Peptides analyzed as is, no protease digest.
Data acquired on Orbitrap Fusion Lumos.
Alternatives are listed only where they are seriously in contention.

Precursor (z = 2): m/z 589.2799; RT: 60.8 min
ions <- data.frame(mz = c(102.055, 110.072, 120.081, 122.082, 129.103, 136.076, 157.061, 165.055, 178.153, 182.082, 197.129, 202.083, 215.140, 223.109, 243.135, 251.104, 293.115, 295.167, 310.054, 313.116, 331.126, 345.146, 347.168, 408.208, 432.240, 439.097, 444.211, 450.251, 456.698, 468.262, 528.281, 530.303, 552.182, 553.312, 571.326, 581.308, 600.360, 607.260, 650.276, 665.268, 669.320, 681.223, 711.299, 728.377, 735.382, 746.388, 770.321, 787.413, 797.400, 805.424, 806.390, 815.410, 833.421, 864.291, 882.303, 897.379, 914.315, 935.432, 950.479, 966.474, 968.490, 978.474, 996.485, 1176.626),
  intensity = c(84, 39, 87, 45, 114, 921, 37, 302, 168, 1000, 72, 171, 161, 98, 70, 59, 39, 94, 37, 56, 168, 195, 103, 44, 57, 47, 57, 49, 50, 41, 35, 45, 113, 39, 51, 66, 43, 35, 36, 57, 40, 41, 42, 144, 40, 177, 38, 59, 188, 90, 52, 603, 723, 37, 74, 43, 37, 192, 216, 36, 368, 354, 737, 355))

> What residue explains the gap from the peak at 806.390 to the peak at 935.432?
The observed gap, 129.042, agrees with the residue mass of glutamate (E), 129.043.

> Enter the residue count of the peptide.
Its length is 9 residues.

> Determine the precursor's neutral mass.
(m/z − 1.00728) × 2 = 1176.545 Da.

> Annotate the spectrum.
182.082	y1 +Y
345.146	y2 +Y
806.390	y6
935.432	y7 +E
243.135	b2 +EL
528.281	b4 +ER
746.388	b6 +AF
833.421	b7 +S
996.485	b8 +Y
581.308	b5-H2O
728.377	b6-H2O
815.410	b7-H2O
408.208	b7-H2O 2+
978.474	b8-H2O
102.055	a1
215.140	a2
805.424	a7
968.490	a8
223.109	internal-SY-CO
251.104	internal-SY
120.081	Imm-F
136.076	Imm-Y

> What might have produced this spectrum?
ELERAFSYY (high, 99%)